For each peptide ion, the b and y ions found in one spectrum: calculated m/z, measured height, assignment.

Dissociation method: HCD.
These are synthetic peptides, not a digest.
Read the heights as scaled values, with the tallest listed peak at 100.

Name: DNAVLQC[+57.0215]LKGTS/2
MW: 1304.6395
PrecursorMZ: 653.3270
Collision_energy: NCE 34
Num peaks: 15
106.050 3 y1
207.098 3 y2
230.077 92 b2
301.114 100 b3
392.214 24 y4
400.183 19 b4
453.739 2 y8 2+
505.298 9 y5
513.267 4 b5
665.329 15 y6
793.387 9 y7
906.471 23 y8
1005.540 6 y9
1076.577 2 y10
1099.556 2 b10

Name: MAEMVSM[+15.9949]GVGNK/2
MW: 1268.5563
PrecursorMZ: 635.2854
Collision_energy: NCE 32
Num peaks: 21
147.113 10 y1
203.085 75 b2
261.156 9 y2
318.177 33 y3
332.127 100 b3
354.671 3 y7 2+
404.205 2 y8 2+
417.246 8 y4
463.168 15 b4
469.725 1 y9 2+
474.267 26 y5
534.247 4 y10 2+
562.236 4 b5
621.302 14 y6
649.268 1 b6
708.334 76 y7
807.403 46 y8
853.325 1 b8
938.443 33 y9
1067.486 22 y10
1138.523 12 y11

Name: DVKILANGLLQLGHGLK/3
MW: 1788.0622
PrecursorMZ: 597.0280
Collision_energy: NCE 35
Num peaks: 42
147.113 70 y1
159.113 4 y3 2+
215.103 23 b2
227.642 2 y4 2+
256.153 1 y5 2+
260.197 22 y2
312.695 10 y6 2+
317.218 39 y3
343.198 14 b3
376.724 14 y7 2+
377.727 20 b7 2+
406.237 40 b8 2+
433.266 35 y8 2+
454.277 32 y4
456.282 39 b4
462.779 7 b9 2+
489.808 6 y9 2+
511.299 100 y5
518.319 9 y10 2+
519.321 4 b10 2+
569.366 18 b5
575.341 16 y11 2+
583.351 3 b11 2+
610.859 17 y12 2+
624.383 94 y6
640.403 18 b6
667.401 27 y13 2+
668.403 8 b13 2+
723.943 19 y14 2+
752.441 77 y7
754.446 8 b7
765.444 5 b15 2+
787.991 18 y15 2+
811.467 56 b8
865.525 75 y8
924.551 18 b9
978.609 5 y9
1035.631 8 y10
1037.635 4 b10
1149.674 4 y11
1165.694 2 b11
1220.711 4 y12

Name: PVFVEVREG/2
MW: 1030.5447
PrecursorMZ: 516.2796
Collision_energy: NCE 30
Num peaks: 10
197.128 45 b2
344.197 13 b3
361.183 2 y3
443.265 2 b4
460.251 13 y4
572.308 2 b5
589.294 20 y5
688.362 26 y6
835.431 100 y7
934.499 18 y8

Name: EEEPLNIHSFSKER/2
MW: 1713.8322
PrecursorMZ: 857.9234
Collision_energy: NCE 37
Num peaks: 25
175.119 30 y1
259.092 27 b2
304.162 7 y2
388.135 7 b3
432.257 4 y3
445.728 12 y7 2+
502.270 5 y8 2+
519.289 12 y4
559.291 12 y9 2+
598.272 4 b5
615.833 7 y10 2+
664.359 27 y11 2+
666.357 19 y5
712.315 2 b6
753.389 65 y6
793.402 2 y13 2+
825.399 2 b7
890.448 100 y7
962.458 2 b8
1003.532 35 y8
1049.490 2 b9
1117.575 37 y9
1230.659 13 y10
1327.712 29 y11
1456.754 3 y12

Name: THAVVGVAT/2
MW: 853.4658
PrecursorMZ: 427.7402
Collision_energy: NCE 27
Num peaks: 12
120.066 100 y1
191.103 57 y2
239.114 39 b2
283.158 3 b6 2+
310.151 32 b3
332.692 5 b7 2+
368.211 16 b8 2+
409.219 30 b4
508.288 16 b5
565.309 69 b6
664.378 56 b7
735.415 16 b8

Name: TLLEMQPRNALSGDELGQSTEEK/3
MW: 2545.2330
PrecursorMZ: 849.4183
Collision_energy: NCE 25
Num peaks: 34
147.113 6 y1
215.139 85 b2
276.155 8 y2
328.223 21 b3
446.225 4 y8 2+
457.266 19 b4
506.246 6 y4
577.803 31 b10 2+
588.306 10 b5
593.278 21 y5
634.345 6 b11 2+
640.286 10 y12 2+
677.861 10 b12 2+
716.365 19 b6
721.336 15 y6
763.885 8 b14 2+
778.358 69 y7
828.406 25 b15 2+
884.949 10 b16 2+
891.442 27 y8
915.945 75 y17 2+
977.489 4 b18 2+
979.974 31 y18 2+
1020.484 13 y9
1045.495 54 y19 2+
1110.016 79 y20 2+
1135.511 6 y10
1154.599 6 b10
1166.558 100 y21 2+
1192.533 17 y11
1200.571 4 b22 2+
1267.683 8 b11
1279.565 29 y12
1392.649 4 y13

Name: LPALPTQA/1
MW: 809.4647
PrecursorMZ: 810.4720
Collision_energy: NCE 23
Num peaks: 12
211.144 1 b2
218.114 5 y2
282.181 11 b3
319.161 2 y3
395.265 17 b4
416.214 100 y4
492.318 4 b5
529.298 11 y5
593.366 6 b6
600.335 2 y6
697.388 8 y7
721.424 19 b7

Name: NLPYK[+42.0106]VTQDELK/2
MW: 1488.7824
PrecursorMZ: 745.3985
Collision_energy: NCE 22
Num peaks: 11
228.134 6 b2
631.835 100 y10 2+
632.325 13 y5
658.356 1 b5
688.377 3 y11 2+
733.373 4 y6
757.424 2 b6
832.441 3 y7
1002.547 2 y8
1165.610 1 y9
1262.663 15 y10

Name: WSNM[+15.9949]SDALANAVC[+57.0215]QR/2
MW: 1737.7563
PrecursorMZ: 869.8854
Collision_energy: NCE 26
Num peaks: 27
175.119 7 y1
274.119 5 b2
303.178 12 y2
388.162 7 b3
463.208 73 y3
535.197 17 b4
562.277 32 y4
622.229 5 b5
633.314 34 y5
733.330 27 y13 2+
737.256 12 b6
747.357 61 y6
776.846 10 y14 2+
808.293 10 b7
818.394 100 y7
921.377 12 b8
931.478 51 y8
992.414 7 b9
1002.515 37 y9
1106.457 5 b10
1117.542 22 y10
1177.494 5 b11
1204.574 39 y11
1276.563 7 b12
1351.609 10 y12
1465.652 2 y13
1564.652 2 b14

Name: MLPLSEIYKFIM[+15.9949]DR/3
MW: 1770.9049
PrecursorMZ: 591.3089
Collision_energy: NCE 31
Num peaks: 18
175.119 5 y1
245.132 15 b2
413.218 2 y6 2+
437.181 3 y3
494.750 3 y7 2+
550.265 5 y4
551.292 4 y8 2+
615.813 3 y9 2+
659.329 41 y10 2+
697.334 11 y5
715.871 20 y11 2+
764.397 100 y12 2+
820.939 4 y13 2+
825.429 7 y6
988.492 10 y7
1101.576 3 y8
1230.619 1 y9
1317.651 3 y10

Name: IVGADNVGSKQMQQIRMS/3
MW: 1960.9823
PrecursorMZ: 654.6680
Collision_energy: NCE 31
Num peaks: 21
213.160 23 b2
270.181 7 b3
393.191 10 y3
506.276 6 y4
511.250 1 y8 2+
575.297 2 y9 2+
618.813 2 y10 2+
634.334 7 y5
647.324 17 y11 2+
696.858 6 y12 2+
753.879 12 y13 2+
762.393 7 y6
811.393 12 y14 2+
846.911 6 y15 2+
875.422 100 y16 2+
893.433 7 y7
924.956 18 y17 2+
1021.492 9 y8
1149.587 3 y9
1236.619 2 y10
1293.640 11 y11